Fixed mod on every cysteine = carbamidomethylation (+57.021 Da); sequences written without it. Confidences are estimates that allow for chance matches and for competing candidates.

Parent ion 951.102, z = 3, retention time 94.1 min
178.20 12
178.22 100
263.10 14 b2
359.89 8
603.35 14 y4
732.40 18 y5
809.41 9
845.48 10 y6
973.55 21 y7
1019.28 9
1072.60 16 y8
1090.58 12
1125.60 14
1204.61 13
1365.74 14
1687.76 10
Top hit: FDVECGDEVLYCYEVQLESK[GG]VR (confidence 90%)
Calculated monoisotopic mass: 2850.2840 Da; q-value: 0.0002; Source protein: N-alpha-acetyltransferase 40 (NAA40, Q86UY6); Protein positions: 126-147

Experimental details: The sample was sourced from Homo sapiens. Proteolysis was carried out with trypsin. Instrument and fragmentation method: Orbitrap Fusion Lumos, HCD.